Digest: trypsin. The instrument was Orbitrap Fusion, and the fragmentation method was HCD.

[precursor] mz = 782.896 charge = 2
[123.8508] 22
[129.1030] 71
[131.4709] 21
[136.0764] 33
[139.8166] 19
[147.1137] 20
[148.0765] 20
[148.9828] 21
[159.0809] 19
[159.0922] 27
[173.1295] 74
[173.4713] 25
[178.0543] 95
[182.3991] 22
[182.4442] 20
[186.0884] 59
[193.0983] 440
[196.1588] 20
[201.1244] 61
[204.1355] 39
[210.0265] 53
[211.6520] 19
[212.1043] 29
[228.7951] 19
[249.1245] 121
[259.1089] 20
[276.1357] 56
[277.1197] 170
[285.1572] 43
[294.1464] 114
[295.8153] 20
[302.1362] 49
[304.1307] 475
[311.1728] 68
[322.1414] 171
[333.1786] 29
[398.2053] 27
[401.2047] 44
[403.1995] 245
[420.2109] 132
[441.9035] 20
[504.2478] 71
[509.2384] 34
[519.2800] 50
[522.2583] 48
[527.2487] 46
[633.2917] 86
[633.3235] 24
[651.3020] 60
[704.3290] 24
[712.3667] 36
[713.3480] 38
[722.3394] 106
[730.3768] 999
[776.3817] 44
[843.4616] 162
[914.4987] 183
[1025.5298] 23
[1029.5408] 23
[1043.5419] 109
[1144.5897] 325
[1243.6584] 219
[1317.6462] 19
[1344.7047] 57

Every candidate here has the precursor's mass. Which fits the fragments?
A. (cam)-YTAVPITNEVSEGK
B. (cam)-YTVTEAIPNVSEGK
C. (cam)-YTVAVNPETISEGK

Best fit: B
Number of matched b and y ions: 8 for A, 17 for B and 8 for C.

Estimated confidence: 85%
Peak annotations:
147.1137	y1
204.1355	y2
333.1786	y3
420.2109	y4
519.2800	y5
633.3235	y6
730.3768	y7
843.4616	y8
914.4987	y9
1043.5419	y10
1144.5897	y11
1243.6584	y12
1344.7047	y13
322.1414	b2
522.2583	b4
651.3020	b5
722.3394	b6
129.1030	y1-H2O
712.3667	y7-H2O
713.3480	y7-NH3
1025.5298	y10-H2O
304.1307	b2-H2O
403.1995	b3-H2O
504.2478	b4-H2O
633.2917	b5-H2O
704.3290	b6-H2O
193.0983	a1
294.1464	a2
173.1295	int. TV-CO
201.1244	int. TV
212.1043	int. PN
302.1362	int. TEA
311.1728	int. PNV
398.2053	int. PNVS
401.2047	int. VTEA
527.2487	int. PNVSE
136.0764	imm Y